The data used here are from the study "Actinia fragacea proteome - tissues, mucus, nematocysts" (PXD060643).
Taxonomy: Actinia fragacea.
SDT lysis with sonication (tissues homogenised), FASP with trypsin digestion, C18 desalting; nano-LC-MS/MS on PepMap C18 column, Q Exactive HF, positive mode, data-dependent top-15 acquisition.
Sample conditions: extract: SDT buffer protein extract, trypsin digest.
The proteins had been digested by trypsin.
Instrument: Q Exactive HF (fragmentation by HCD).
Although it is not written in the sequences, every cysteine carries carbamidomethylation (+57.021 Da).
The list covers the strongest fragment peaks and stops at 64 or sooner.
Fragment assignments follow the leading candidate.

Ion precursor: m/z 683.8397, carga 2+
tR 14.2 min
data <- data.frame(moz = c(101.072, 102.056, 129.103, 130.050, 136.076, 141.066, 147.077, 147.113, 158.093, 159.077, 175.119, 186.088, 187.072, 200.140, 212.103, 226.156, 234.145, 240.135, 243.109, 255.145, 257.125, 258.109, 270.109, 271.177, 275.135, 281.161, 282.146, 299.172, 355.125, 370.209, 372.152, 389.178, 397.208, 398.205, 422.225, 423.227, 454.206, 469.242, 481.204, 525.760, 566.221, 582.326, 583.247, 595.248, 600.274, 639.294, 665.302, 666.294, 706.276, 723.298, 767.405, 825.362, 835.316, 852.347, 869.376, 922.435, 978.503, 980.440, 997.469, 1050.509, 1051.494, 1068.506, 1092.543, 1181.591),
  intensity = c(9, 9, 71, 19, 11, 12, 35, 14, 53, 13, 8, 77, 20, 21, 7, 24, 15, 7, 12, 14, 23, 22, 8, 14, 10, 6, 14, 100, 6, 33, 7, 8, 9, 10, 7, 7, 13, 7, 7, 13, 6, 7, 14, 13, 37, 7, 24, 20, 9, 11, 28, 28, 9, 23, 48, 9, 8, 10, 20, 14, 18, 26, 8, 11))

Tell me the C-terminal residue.
Q (glutamine).

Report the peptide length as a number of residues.
Peptide length = 13 residues.

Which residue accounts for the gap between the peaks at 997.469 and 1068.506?
The observed gap, 71.037, agrees with the residue mass of alanine (A), 71.037.

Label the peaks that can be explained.
147.077 y1 +Q | 275.135 y2 +Q | 389.178 y3 +N | 600.274 y5 +PN | 869.376 y8 +PGD | 997.469 y9 +K | 1068.506 y10 +A | 1181.591 y11 +L | 186.088 b2 +NA | 299.172 b3 +L | 370.209 b4 +A | 767.405 b8 | 978.503 b10 +PN | 1092.543 b11 +N | 130.050 y1-17 | 257.125 y2-18 | 258.109 y2-17 | 372.152 y3-17 | 583.247 y5-17 | 852.347 y8-17 | 980.440 y9-17 | 281.161 b3-18 | 282.146 b3-17 | 158.093 a2 | 271.177 a3 | 200.140 internal-AK | 212.103 internal-PN | 226.156 internal-KP | 243.109 internal-NQ | 270.109 internal-PGD | 398.205 internal-KPGD | 454.206 internal-PNNQ | 481.204 internal-PGDPN | 595.248 internal-PGDPNN | 101.072 Q immonium

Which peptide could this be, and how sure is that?
NALAKPGDPNNQQ (almost certain)

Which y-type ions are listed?
y1, y2, y3, y5, y8, y9, y10 and y11.

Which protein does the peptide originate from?
Talin-2-like (LOC116304195, A0A6P8IU60, Actinia tenebrosa), residues 1192 to 1204.

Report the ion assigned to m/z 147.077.
That peak, m/z 147.077, is y1: the last residue (Q), charge 1+.

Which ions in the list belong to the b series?
b2, b3, b4, b8, b10 and b11.